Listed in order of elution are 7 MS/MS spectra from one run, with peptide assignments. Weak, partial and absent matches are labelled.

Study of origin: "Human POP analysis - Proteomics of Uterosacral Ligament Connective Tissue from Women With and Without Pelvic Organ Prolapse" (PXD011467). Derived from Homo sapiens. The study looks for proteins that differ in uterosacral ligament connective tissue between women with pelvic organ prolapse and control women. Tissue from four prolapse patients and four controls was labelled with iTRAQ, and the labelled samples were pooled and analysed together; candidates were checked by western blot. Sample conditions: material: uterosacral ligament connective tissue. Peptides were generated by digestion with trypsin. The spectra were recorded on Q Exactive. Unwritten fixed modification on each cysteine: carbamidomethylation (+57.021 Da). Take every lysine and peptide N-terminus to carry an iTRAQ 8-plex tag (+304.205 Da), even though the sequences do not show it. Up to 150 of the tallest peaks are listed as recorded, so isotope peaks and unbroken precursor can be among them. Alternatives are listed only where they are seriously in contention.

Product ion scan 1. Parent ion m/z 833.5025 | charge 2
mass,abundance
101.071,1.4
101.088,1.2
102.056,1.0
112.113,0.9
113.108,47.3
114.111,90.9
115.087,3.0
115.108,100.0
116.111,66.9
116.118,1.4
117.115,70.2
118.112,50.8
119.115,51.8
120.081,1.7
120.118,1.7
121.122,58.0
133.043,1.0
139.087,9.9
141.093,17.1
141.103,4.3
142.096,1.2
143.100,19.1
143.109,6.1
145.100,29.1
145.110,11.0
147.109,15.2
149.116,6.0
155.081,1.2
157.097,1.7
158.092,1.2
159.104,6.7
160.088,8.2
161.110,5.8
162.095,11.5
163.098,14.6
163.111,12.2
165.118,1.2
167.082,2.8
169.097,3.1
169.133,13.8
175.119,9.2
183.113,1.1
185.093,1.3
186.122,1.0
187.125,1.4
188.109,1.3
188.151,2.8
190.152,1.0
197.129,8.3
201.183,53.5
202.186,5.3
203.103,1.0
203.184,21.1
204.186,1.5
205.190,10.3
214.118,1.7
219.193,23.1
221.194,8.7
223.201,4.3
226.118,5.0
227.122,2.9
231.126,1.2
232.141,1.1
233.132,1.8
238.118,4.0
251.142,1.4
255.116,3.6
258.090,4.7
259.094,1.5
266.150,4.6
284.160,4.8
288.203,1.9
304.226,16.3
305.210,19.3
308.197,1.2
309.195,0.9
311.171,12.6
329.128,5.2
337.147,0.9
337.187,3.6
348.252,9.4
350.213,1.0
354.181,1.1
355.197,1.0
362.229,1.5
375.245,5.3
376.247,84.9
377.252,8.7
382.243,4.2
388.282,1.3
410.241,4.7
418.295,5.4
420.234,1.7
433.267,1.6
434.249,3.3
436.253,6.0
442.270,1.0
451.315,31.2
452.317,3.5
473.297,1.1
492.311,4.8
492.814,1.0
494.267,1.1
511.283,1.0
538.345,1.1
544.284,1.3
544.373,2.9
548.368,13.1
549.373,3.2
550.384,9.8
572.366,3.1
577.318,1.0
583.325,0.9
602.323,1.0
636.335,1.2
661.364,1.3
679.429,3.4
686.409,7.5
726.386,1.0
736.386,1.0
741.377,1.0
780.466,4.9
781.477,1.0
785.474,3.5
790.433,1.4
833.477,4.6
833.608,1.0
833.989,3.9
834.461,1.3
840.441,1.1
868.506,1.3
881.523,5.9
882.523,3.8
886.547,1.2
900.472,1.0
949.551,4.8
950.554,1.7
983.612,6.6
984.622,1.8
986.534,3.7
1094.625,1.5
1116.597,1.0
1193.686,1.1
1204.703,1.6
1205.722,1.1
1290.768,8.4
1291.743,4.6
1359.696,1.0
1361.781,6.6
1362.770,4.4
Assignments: 102.056 imm E | 113.108 reporter ion | 114.111 reporter ion | 115.108 reporter ion | 116.111 reporter ion | 116.118 reporter ion | 117.115 reporter ion | 118.112 reporter ion | 119.115 reporter ion | 120.118 reporter ion | 121.122 reporter ion | 305.210 whole tag | 311.171 internal-PVN | 348.252 a1 | 376.247 b1 | 377.252 b1 isotope | 451.315 y1 | 452.317 y1 isotope | 473.297 b2 | 511.283 internal-PVNVT | 544.373 a3 | 550.384 y2 | 572.366 b3 | 679.429 y3 | 686.409 b4 | 780.466 y4 | 785.474 b5 | 868.506 b6-18 | 881.523 y5 | 882.523 y5 isotope | 1094.625 y7 | 1116.597 b8 | 1193.686 y8 | 1290.768 y9
Proposed sequence: APVNVTTEVK (almost certain)
PTMs: only the fixed ones
Error: -1.1 ppm
Explained intensity: 58%
Bond coverage: 9 of 9
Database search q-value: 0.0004
Measured neutral mass: 1664.990 Da
Termini: one end was not made by the enzyme

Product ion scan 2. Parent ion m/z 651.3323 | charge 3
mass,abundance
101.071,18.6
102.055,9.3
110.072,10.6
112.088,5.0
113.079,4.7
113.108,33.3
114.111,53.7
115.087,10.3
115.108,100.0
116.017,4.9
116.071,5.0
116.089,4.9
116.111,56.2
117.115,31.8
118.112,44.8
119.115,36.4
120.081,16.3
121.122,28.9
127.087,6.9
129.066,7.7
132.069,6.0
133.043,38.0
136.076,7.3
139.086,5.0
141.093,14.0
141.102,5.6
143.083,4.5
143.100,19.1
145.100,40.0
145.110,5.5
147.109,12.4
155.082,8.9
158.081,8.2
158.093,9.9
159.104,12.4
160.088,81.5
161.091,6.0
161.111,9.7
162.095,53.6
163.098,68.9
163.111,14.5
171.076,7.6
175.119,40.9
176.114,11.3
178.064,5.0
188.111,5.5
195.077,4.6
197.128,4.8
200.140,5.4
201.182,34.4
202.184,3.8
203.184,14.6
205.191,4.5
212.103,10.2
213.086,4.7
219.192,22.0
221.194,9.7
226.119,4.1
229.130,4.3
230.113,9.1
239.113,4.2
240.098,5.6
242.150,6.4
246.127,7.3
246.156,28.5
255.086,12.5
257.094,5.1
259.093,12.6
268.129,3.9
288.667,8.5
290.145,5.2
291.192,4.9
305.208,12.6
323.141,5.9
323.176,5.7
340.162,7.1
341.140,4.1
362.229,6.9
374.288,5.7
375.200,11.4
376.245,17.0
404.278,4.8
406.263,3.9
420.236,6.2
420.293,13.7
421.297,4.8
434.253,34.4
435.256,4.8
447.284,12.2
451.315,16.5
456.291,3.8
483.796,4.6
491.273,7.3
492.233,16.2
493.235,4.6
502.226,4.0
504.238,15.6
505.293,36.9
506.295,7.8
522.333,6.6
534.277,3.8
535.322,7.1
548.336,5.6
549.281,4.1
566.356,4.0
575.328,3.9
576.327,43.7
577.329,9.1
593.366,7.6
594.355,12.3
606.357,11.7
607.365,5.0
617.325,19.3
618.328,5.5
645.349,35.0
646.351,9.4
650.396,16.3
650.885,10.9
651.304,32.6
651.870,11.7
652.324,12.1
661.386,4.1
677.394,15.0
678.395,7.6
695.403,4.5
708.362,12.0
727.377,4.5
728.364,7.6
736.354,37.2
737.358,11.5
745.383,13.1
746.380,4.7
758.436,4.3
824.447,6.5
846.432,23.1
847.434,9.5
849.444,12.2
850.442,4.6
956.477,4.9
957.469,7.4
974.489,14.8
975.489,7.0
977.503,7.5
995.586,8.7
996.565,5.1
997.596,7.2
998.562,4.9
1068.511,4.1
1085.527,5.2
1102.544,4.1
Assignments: 101.071 imm Q | 102.055 imm E | 112.088 imm R-17 | 113.108 reporter ion | 114.111 reporter ion | 115.108 reporter ion | 116.111 reporter ion | 117.115 reporter ion | 118.112 reporter ion | 119.115 reporter ion | 121.122 reporter ion | 133.043 imm C(cam) | 158.093 y1-17 | 175.119 y1 | 229.130 y2-17 | 246.156 y2 | 375.200 y3 | 406.263 a1 | 434.253 b1 | 435.256 b1 isotope | 504.238 y4 | 505.293 b2 | 506.295 b2 isotope | 548.336 a3 | 576.327 b3 | 577.329 b3 isotope | 617.325 y5 | 618.328 y5 isotope | 708.362 a4 | 727.377 y6-18 | 728.364 y6-17 | 736.354 b4 | 737.358 b4 isotope | 745.383 y6 | 746.380 y6 isotope | 846.432 y7 | 847.434 y7 isotope | 849.444 b5 | 850.442 b5 isotope | 956.477 y8-18 | 957.469 y8-17 | 974.489 y8 | 975.489 y8 isotope | 977.503 b6 | 1085.527 y9-17 | 1102.544 y9
Proposed sequence: EAACLQQTQIEEAR at M+1 (almost certain)
PTMs: only the fixed ones
Explained intensity: 45%
Bond coverage: 13 of 13
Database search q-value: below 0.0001
Measured neutral mass: 1950.975 Da (M+1 peak)

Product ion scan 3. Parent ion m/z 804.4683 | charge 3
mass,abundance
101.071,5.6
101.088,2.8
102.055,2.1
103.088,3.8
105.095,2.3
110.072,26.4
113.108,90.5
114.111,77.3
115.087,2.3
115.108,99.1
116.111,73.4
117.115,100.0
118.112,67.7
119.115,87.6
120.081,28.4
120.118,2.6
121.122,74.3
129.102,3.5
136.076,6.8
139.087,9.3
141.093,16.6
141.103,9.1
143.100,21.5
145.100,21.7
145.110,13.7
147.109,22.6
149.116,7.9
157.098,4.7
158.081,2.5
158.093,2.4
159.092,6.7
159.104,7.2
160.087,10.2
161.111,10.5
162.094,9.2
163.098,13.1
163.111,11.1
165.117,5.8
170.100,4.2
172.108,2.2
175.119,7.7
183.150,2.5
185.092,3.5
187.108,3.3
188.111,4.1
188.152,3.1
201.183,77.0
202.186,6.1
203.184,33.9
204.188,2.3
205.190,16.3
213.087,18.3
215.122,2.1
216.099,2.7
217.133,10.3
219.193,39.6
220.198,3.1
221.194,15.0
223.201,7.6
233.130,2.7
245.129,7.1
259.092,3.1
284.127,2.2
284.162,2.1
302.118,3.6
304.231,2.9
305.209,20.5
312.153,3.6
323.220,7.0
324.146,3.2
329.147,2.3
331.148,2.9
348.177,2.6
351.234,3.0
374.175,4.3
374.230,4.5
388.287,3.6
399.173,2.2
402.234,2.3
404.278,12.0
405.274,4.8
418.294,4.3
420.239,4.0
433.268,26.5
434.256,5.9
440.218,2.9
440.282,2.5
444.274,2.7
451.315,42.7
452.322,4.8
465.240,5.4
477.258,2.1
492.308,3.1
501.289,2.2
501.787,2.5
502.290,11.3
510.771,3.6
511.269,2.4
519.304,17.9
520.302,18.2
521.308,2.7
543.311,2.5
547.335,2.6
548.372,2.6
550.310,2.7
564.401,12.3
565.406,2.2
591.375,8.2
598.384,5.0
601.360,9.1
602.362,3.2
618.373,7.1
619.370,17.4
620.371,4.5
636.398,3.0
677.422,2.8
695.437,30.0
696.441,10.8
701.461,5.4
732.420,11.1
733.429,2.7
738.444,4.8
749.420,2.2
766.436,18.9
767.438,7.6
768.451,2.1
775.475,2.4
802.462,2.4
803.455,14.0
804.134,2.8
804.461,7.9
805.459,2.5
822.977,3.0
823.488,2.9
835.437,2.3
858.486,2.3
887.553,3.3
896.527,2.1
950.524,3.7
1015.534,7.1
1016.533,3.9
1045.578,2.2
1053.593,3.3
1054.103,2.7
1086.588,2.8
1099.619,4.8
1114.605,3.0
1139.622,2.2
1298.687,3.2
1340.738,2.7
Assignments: 101.071 imm Q | 102.055 imm E | 113.108 reporter ion | 114.111 reporter ion | 115.108 reporter ion | 116.111 reporter ion | 117.115 reporter ion | 118.112 reporter ion | 119.115 reporter ion | 120.118 reporter ion | 121.122 reporter ion | 305.209 whole tag | 405.274 a1 | 433.268 b1 | 451.315 y1 | 452.322 y1 isotope | 492.308 a2 | 502.290 b2-18 | 520.302 b2 | 521.308 b2 isotope | 591.375 a3 | 598.384 y2 | 601.360 b3-18 | 602.362 b3-18 isotope | 619.370 b3 | 620.371 b3 isotope | 636.398 y6^2 | 677.422 y3-18 | 695.437 y3 | 696.441 y3 isotope | 738.444 a4 | 766.436 b4 | 767.438 b4 isotope | 804.134 p^3 | 822.977 y9^2 | 858.486 b10^2 | 950.524 internal-PFESGK
Proposed sequence: QSVFPFESGKPFK at M+1 (almost certain)
PTMs: only the fixed ones
Explained intensity: 54%
Bond coverage: 8 of 12
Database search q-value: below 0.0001
Measured neutral mass: 2410.383 Da (M+1 peak)

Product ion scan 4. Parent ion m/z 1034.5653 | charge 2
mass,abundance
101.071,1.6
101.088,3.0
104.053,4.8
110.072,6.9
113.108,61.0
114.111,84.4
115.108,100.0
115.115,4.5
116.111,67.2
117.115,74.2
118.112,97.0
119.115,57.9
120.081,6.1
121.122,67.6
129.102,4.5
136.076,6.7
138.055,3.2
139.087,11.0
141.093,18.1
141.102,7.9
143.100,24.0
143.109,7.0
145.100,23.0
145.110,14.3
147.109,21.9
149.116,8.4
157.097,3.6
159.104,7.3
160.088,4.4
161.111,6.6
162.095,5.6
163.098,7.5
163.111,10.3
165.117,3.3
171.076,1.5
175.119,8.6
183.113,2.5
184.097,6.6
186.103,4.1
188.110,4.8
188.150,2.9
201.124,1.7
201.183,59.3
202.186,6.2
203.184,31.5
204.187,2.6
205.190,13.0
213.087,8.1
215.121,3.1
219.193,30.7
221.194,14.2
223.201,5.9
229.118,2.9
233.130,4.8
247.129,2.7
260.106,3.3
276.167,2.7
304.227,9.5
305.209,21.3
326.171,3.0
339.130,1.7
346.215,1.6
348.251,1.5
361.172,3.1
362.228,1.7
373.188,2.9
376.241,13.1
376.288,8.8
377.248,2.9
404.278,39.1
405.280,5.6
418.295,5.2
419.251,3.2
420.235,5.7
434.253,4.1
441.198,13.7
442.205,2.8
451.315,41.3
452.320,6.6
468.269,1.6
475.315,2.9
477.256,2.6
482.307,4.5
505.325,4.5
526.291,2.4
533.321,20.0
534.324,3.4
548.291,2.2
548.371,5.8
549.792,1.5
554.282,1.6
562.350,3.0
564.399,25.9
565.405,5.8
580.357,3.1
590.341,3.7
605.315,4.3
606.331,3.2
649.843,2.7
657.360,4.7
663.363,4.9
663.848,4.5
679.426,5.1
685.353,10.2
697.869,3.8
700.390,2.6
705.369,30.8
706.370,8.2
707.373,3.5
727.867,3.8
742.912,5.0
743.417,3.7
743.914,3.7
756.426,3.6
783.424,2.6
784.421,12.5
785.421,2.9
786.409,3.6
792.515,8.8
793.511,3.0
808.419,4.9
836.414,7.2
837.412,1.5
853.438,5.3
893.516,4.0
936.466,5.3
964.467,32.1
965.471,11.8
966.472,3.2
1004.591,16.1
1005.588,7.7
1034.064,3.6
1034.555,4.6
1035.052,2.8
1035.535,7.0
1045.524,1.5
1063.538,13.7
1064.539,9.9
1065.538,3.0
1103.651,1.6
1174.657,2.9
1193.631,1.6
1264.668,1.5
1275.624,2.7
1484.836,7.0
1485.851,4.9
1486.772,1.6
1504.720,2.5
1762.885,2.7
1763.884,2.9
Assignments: 101.071 imm Q | 104.053 imm M | 113.108 reporter ion | 114.111 reporter ion | 115.108 reporter ion | 115.115 reporter ion | 116.111 reporter ion | 117.115 reporter ion | 118.112 reporter ion | 119.115 reporter ion | 121.122 reporter ion | 305.209 whole tag | 326.171 internal-PDL | 376.288 a1 | 404.278 b1 | 405.280 b1 isotope | 441.198 internal-PDLD | 442.205 internal-PDLD isotope | 451.315 y1 | 452.320 y1 isotope | 505.325 a2 | 533.321 b2 | 534.324 b2 isotope | 554.282 internal-PDLDI | 562.350 a3 | 564.399 y2 | 565.405 y2 isotope | 590.341 b3 | 679.426 y3 | 705.369 b4 | 706.370 b4 isotope | 707.373 b4 2nd isotope | 792.515 y4 | 793.511 y4 isotope | 808.419 a5 | 836.414 b5 | 837.412 b5 isotope | 936.466 a6 | 964.467 b6 | 965.471 b6 isotope | 966.472 b6 2nd isotope | 1004.591 y6 | 1005.588 y6 isotope | 1034.064 p^2 | 1035.535 a7 | 1045.524 b7-18 | 1063.538 b7 | 1064.539 b7 isotope | 1065.538 b7 2nd isotope | 1103.651 y7 | 1275.624 b9
Proposed sequence: VEGDMQVPDLDIK at M+1 (almost certain)
PTMs: only the fixed ones
Explained intensity: 61%
Bond coverage: 11 of 12
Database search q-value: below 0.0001
Measured neutral mass: 2067.116 Da (M+1 peak)

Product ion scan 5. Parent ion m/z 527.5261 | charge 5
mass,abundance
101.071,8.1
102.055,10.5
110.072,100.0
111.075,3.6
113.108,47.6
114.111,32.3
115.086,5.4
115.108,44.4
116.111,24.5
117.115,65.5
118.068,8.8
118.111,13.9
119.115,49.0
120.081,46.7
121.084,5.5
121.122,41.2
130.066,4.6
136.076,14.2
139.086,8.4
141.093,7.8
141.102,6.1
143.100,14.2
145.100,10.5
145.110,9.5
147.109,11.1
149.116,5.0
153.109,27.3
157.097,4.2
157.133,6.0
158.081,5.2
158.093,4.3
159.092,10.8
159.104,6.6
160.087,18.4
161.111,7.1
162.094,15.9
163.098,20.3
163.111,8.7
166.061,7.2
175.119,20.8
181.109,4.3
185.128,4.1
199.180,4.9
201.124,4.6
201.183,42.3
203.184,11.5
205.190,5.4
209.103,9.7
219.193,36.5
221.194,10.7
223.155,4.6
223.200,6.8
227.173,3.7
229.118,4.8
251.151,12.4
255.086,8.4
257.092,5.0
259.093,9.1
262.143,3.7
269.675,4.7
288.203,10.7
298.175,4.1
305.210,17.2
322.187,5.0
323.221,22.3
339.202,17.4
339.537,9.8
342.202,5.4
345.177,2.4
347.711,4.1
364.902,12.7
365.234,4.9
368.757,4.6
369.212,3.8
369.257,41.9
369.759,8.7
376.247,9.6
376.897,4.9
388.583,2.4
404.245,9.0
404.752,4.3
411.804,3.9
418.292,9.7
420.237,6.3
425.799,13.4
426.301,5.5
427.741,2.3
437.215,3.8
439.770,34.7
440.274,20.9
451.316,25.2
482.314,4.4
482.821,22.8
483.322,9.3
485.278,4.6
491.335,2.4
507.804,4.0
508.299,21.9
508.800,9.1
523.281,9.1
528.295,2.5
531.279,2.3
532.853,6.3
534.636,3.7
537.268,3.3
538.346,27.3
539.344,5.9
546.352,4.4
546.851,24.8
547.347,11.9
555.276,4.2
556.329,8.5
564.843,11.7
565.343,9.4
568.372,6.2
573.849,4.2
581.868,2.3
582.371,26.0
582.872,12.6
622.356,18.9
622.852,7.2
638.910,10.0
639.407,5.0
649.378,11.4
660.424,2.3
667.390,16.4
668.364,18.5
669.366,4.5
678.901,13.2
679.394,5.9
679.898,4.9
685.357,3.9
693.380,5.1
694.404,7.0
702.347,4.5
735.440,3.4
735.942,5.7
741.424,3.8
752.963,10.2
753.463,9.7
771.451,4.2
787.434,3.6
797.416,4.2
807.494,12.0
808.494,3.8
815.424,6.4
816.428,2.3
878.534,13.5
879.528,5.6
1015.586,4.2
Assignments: no assignments
Proposed sequence: no peptide assigned
Measured neutral mass: 2632.594 Da

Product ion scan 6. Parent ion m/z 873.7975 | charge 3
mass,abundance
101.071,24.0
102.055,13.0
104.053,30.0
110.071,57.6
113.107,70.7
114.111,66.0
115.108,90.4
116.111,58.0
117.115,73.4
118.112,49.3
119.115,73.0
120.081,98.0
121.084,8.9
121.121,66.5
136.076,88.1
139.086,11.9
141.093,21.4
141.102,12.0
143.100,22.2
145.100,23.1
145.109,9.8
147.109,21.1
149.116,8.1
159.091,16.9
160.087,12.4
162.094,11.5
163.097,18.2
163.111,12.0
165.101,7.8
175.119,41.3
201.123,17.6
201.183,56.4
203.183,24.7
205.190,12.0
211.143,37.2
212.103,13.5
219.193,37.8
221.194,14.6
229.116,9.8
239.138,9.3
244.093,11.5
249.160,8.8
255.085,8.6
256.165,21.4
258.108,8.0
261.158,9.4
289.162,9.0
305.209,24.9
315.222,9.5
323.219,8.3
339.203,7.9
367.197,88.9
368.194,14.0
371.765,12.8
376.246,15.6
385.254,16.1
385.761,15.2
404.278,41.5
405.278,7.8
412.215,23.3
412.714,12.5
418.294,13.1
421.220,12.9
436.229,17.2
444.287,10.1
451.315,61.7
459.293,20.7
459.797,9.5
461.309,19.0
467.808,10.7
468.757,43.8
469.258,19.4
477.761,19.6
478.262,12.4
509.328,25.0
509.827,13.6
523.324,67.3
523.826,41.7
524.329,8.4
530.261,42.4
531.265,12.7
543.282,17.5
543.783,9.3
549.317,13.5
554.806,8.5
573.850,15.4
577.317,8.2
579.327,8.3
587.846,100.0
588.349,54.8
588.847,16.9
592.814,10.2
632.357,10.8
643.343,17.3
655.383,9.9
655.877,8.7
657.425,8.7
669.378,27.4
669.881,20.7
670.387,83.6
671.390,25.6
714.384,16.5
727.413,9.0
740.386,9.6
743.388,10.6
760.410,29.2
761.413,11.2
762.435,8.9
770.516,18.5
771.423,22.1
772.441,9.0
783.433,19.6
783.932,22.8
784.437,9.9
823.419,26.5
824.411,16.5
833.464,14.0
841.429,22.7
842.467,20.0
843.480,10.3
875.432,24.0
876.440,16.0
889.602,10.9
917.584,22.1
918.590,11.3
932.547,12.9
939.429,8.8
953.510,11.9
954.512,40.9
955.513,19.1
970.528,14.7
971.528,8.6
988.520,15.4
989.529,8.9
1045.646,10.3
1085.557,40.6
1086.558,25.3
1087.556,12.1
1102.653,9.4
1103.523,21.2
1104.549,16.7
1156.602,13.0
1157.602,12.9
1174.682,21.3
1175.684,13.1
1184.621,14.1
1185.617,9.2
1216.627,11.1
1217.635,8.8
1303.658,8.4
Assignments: 101.071 imm Q | 102.055 imm E | 104.053 imm M | 113.107 reporter ion | 114.111 reporter ion | 115.108 reporter ion | 116.111 reporter ion | 117.115 reporter ion | 118.112 reporter ion | 119.115 reporter ion | 121.121 reporter ion | 136.076 imm Y | 175.119 y1 | 289.162 y2 | 305.209 whole tag | 385.761 b4^2 | 436.229 y3 | 459.293 b5^2 | 459.797 b5^2 isotope | 461.309 b1 | 523.324 b6^2 | 523.826 b6^2 isotope | 524.329 b6^2 2nd isotope | 549.317 y4 | 579.327 b7-17^2 | 587.846 b7^2 | 588.349 b7^2 isotope | 588.847 b7^2 2nd isotope | 657.425 b3 | 669.378 b8^2 | 669.881 b8^2 isotope | 670.387 b8^2 2nd isotope | 714.384 internal-PVLFQE | 760.410 y6-64 | 761.413 y6-64 isotope | 770.516 b4 | 783.433 b10^2 | 783.932 b10^2 isotope | 784.437 b10^2 2nd isotope | 824.411 y6 | 875.432 y7-64 | 876.440 y7-64 isotope | 917.584 b5 | 918.590 b5 isotope | 939.429 y7 | 988.520 y8-64 | 989.529 y8-64 isotope | 1045.646 b6 | 1156.602 b16-17^2 | 1174.682 b7 | 1175.684 b7 isotope | 1216.627 y10-64 | 1217.635 y10-64 isotope
Proposed sequence: RPVLFQEYLDIDQM[Oxidation]IFNR at M+2 (almost certain)
PTMs: oxidation on M14
Explained intensity: 47%
Bond coverage: 14 of 17
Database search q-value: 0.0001
Measured neutral mass: 2618.371 Da (M+2 peak)

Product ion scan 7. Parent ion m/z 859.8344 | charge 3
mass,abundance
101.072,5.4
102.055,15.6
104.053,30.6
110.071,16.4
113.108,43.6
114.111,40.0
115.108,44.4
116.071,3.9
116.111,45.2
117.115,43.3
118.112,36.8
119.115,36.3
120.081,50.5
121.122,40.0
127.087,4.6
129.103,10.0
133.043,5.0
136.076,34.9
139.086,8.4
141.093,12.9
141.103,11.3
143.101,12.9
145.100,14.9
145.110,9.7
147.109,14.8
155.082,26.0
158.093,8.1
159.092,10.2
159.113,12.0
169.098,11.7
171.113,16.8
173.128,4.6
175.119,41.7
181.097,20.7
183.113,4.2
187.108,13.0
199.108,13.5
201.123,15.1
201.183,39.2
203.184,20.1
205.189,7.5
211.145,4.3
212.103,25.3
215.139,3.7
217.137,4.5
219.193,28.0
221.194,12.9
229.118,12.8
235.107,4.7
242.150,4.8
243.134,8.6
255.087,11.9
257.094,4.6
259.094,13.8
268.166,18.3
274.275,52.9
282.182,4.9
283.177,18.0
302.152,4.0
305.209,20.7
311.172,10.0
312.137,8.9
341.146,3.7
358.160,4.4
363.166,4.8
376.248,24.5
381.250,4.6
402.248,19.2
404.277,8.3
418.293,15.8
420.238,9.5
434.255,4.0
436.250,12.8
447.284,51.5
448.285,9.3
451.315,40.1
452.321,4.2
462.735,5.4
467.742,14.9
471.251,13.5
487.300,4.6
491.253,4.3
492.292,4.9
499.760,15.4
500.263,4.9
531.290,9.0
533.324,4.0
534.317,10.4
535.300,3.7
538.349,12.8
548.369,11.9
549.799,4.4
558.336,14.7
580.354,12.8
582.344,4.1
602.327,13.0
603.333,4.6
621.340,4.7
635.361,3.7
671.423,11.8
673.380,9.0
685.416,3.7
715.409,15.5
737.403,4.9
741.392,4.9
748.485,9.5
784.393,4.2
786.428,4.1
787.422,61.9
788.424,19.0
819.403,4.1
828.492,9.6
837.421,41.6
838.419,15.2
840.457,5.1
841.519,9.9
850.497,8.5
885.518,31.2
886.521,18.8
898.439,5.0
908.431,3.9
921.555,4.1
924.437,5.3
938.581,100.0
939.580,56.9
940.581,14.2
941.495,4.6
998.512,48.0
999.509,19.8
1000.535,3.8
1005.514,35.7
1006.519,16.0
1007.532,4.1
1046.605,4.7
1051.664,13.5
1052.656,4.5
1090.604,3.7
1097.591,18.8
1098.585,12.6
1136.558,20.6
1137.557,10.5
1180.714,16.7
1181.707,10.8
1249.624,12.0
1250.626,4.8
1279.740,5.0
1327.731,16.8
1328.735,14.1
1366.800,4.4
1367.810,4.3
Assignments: 101.072 imm Q | 102.055 imm E | 113.108 reporter ion | 114.111 reporter ion | 115.108 reporter ion | 116.111 reporter ion | 117.115 reporter ion | 118.112 reporter ion | 119.115 reporter ion | 121.122 reporter ion | 158.093 y1-17 | 175.119 y1 | 212.103 internal-PGG | 268.166 internal-LPG | 311.172 internal-PGGV | 341.146 internal-PEN | 376.248 b1 | 381.250 internal-LPGL | 447.284 b2 | 448.285 b2 isotope | 487.300 y4 | 558.336 y5 | 582.344 y11-17^2 | 671.423 y6 | 673.380 b4 | 787.422 b5 | 788.424 b5 isotope | 841.519 y8 | 921.555 y9-17 | 938.581 y9 | 939.580 y9 isotope | 940.581 y9 2nd isotope | 941.495 b7 | 998.512 b8 | 999.509 b8 isotope | 1051.664 y10 | 1097.591 b9 | 1098.585 b9 isotope | 1180.714 y11 | 1181.707 y11 isotope | 1366.800 y13 | 1367.810 y13 isotope
Proposed sequence: AAPENPGGVLSVELPGLLAQLAR at M+1 (highly likely)
PTMs: only the fixed ones
Explained intensity: 44%
Bond coverage: 16 of 22
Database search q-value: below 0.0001
Measured neutral mass: 2576.481 Da (M+1 peak)